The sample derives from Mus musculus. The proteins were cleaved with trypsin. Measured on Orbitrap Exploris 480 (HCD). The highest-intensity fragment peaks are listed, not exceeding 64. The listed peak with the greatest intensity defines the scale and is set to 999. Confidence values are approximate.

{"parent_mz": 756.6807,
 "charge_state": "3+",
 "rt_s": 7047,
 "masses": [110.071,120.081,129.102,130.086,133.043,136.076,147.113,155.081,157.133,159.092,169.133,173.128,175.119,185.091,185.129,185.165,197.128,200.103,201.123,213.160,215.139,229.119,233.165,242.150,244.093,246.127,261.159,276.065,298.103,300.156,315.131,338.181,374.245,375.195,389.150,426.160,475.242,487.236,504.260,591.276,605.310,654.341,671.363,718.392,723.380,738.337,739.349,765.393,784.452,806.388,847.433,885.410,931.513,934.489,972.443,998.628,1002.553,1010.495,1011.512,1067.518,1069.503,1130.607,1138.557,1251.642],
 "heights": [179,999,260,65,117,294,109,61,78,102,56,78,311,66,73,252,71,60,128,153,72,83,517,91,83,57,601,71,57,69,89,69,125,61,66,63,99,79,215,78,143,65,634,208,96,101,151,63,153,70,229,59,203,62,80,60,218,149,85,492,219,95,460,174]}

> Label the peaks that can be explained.
175.119 y1, 338.181 y2, 475.242 y3, 671.363 y5, 784.452 y6, 931.513 y7, 1002.553 y8, 1130.607 y9, 244.093 b2, 315.131 b3, 654.341 y5-NH3, 298.103 b3-NH3, 426.160 b4-NH3, 389.150 int C[Carbamidomethyl]ID, 110.071 Imm-H, 120.081 Imm-F, 133.043 Imm-C(cam), 136.076 Imm-Y

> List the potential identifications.
QDAQC[Carbamidomethyl]IDC[Carbamidomethyl]FQAFLPVHYR - 99%
Probable co-eluting peptide: LFLAGYELTPTMR [z=2] - 261.159 b2, 374.245 b3, 504.260 y4, 605.310 y5, 718.392 y6, 847.433 y7, 1010.495 y8, 1067.518 y9, 1138.557 y10, 1251.642 y11